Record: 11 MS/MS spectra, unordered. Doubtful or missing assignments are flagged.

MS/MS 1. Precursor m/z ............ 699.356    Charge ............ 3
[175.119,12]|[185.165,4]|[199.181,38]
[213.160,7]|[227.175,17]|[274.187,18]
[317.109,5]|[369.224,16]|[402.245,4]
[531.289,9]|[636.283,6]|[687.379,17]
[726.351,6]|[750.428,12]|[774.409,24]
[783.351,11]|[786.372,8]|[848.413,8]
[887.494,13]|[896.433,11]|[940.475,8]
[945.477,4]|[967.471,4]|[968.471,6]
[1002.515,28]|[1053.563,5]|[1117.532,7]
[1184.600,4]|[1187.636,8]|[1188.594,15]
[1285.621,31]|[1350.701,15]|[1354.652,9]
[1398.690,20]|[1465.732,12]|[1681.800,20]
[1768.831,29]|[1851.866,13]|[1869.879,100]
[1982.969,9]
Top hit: none found

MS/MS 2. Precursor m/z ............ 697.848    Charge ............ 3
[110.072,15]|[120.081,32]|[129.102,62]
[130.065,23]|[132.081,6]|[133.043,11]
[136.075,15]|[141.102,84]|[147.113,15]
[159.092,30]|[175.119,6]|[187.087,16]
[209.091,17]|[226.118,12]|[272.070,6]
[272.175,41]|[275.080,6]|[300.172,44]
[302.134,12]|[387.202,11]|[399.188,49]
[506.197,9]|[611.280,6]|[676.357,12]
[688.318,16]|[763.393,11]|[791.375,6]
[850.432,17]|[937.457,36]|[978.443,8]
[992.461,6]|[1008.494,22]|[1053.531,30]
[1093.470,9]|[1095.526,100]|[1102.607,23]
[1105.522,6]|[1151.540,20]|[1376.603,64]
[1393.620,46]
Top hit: none found

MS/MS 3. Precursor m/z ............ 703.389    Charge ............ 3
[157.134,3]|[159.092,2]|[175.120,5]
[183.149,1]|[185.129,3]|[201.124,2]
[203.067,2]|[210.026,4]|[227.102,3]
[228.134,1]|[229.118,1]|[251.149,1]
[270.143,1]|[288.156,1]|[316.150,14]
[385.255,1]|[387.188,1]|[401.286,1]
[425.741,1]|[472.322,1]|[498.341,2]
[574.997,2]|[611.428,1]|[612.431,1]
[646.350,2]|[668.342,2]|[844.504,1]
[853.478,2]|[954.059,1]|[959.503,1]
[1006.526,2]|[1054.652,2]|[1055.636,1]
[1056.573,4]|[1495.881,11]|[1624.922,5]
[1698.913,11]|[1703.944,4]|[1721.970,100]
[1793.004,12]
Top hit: not identified

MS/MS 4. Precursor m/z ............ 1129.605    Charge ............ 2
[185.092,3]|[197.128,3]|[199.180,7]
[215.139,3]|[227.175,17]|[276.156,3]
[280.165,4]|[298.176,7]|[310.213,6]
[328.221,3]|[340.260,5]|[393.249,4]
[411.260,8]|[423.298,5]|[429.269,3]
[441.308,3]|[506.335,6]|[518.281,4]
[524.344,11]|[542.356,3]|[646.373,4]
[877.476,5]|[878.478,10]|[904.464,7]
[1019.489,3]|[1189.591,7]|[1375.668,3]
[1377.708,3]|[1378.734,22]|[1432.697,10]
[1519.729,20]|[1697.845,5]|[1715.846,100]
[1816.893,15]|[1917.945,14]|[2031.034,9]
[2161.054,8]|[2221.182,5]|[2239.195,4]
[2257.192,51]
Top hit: not identified

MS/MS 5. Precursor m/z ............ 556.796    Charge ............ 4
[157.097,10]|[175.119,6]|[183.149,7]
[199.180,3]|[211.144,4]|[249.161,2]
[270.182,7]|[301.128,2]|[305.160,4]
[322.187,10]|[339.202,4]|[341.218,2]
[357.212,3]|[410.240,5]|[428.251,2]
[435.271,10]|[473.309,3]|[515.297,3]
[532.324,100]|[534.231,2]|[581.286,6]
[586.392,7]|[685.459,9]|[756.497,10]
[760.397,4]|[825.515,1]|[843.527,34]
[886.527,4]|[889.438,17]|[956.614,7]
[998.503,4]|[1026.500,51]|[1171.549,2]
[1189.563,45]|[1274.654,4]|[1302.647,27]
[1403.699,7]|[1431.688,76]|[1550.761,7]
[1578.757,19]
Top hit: GVYLKAC[Carbamidomethyl]SSLGLVPC[Carbamidomethyl]SPFLR
Chance of being right: 0.60
Also possible: anything else - 0.40
Labelled peaks: b2 (157.10), y1 (175.12), int(GLV) (270.18), y3 (435.27), y4-NH3 (515.30), y4 (532.32)

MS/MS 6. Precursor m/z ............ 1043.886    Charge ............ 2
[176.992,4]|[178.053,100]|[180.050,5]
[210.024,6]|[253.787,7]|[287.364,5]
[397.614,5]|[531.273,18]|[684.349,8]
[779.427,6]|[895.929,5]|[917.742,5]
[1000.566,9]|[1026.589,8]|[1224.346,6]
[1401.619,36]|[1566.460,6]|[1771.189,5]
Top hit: unidentified

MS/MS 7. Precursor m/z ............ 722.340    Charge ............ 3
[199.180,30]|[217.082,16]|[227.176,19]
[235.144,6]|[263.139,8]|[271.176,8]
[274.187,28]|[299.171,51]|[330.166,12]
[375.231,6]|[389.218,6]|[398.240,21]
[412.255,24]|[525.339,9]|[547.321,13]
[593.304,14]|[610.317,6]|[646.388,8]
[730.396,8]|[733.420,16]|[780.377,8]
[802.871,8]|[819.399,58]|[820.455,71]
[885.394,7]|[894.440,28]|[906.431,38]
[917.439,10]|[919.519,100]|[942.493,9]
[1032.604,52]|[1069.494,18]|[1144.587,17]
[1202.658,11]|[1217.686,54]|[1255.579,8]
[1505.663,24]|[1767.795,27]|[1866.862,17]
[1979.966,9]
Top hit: none found

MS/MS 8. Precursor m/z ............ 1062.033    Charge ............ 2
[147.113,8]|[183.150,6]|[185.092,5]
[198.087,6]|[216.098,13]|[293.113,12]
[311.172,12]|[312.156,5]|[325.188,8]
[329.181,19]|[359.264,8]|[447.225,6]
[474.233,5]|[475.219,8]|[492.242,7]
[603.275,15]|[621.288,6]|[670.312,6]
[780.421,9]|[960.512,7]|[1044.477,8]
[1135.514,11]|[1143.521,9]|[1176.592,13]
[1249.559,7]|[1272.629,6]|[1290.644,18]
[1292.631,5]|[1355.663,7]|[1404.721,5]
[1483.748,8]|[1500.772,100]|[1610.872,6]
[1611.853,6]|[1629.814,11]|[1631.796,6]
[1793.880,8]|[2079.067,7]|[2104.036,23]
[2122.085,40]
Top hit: unidentified

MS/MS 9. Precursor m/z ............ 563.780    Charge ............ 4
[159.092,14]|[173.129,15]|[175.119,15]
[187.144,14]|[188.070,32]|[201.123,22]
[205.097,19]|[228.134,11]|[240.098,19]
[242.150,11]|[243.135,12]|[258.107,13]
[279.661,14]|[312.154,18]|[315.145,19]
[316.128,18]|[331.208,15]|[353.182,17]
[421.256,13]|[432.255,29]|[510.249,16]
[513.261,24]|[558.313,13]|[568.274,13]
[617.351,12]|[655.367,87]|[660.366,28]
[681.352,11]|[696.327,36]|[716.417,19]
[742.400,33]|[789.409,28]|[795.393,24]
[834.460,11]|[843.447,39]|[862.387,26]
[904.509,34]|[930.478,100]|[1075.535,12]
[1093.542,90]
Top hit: EQLQSLMDTLYSTSPHFVR
Chance of being right: 0.99
Molecular formula: C99H154N26O32S; Share of listed intensity explained: 54%; Bonds covered: 9 of 18
Labelled peaks: int(SL-CO) (173.13), y1 (175.12), int(SL) (201.12), b2-H2O (240.10), int(QL) (242.15), b2 (258.11), y4^2 (279.66), b3-H2O (353.18), y3 (421.26), y4 (558.31), b5-H2O (568.27), y5 (655.37), b6-H2O (681.35), y6 (742.40), y7 (843.45), y8 (930.48), y9-H2O (1075.54), y9 (1093.54)

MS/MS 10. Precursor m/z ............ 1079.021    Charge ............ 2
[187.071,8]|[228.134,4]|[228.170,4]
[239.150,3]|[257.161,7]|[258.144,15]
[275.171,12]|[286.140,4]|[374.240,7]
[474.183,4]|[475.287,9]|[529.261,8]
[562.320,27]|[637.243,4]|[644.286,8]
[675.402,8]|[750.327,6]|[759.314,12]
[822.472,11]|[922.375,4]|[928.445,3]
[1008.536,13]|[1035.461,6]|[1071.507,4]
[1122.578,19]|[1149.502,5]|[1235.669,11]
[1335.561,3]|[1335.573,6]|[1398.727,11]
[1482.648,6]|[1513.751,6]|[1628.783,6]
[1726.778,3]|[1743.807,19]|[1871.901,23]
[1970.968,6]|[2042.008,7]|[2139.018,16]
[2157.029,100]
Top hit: DAVKDDDYLNGEFISTVQK
Chance of being right: 0.99
Molecular formula: C94H145N23O35; Share of listed intensity explained: 91%; Bonds covered: 16 of 18
Labelled peaks: b2 (187.07), int(LN) (228.13), int(VK) (228.17), y2-H2O (257.16), a3 (258.14), y2 (275.17), b3 (286.14), y3 (374.24), int(KDDD) (474.18), y4 (475.29), b5 (529.26), y5 (562.32), b6 (644.29), y6 (675.40), b7 (759.31), y7 (822.47), b8 (922.38), y9 (1008.54), b9 (1035.46), y10 (1122.58), b10 (1149.50), y11 (1235.67), b12 (1335.57), y12 (1398.73), b13 (1482.65), y13 (1513.75), y14 (1628.78), y15-NH3 (1726.78), y15 (1743.81), y16 (1871.90), y17 (1970.97), y18 (2042.01), precursor (2157.03)

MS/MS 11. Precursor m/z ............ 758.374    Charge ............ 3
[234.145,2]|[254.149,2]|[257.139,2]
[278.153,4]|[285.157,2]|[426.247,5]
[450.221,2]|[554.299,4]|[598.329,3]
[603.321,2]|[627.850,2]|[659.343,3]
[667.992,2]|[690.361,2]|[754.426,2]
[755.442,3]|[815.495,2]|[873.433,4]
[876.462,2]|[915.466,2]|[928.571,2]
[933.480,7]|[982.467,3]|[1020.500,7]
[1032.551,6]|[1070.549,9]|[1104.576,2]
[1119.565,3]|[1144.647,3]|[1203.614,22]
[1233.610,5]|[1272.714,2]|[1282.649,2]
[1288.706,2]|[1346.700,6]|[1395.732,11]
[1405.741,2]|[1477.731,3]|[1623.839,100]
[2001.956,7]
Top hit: GTLPDHEKEFVFDVYTTFK
Chance of being right: 0.90
Molecular formula: C107H153N23O32; Share of listed intensity explained: 11%; Bonds covered: 5 of 18
Labelled peaks: b3-H2O (254.15), y5 (659.34), y16^3 (667.99), y7 (873.43), y8 (1020.50), y9 (1119.57), y16 (2001.96)

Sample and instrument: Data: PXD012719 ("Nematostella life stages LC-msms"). The material is from Nematostella vectensis. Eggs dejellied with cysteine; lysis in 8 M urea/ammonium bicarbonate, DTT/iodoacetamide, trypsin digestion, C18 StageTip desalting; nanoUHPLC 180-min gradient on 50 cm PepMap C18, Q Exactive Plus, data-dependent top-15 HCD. Protease used: trypsin. Multiply charged fragments may be listed at their singly charged m/z, since the data were charge-deconvoluted.